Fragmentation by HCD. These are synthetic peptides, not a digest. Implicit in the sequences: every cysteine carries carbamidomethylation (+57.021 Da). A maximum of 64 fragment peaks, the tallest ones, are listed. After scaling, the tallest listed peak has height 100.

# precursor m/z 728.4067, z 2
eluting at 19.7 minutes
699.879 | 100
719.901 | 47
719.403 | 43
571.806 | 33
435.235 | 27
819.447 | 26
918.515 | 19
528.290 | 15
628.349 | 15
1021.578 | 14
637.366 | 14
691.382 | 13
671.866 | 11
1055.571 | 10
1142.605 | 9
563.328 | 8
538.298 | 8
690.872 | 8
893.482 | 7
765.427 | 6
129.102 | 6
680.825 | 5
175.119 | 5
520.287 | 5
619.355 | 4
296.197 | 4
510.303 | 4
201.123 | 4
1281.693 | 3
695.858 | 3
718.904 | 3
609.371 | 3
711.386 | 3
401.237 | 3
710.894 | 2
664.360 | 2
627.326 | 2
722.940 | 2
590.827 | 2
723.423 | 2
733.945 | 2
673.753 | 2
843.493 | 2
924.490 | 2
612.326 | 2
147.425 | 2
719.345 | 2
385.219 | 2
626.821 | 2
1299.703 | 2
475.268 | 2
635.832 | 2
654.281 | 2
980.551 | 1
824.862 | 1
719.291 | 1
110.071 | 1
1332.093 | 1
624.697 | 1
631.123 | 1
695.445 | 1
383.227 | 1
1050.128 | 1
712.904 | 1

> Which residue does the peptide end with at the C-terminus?
R, that is, arginine.

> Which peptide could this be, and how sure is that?
LSISHVQQKPYR (secure)

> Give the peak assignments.
175.119  y1+
435.235  y3+
563.328  y4+
691.382  y5+
819.447  y6+
918.515  y7+
1055.571  y8+
528.290  y8++
1142.605  y9+
571.806  y9++
628.349  y10++
671.866  y11++
201.123  b2+
401.237  b4+
538.298  b5+
637.366  b6+
765.427  b7+
893.482  b8+
1021.578  b9+
1281.693  b11+
296.197  b3-H2O+
383.227  b4-H2O+
520.287  b5-H2O+
619.355  b6-H2O+
510.303  a5+
609.371  a6+
719.403  parent-H2O++
385.219  QQK internal
110.071  imm(H)
719.901  parent-H2O++ isotope

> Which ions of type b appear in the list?
b2, b4, b5, b6, b7, b8, b9 and b11.

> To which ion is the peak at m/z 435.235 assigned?
The signal at m/z 435.235 is annotated y3+: the last 3 residues (PYR), charge 1+.

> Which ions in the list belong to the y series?
y1, y3, y4, y5, y6, y7, y8, y9, y10 and y11.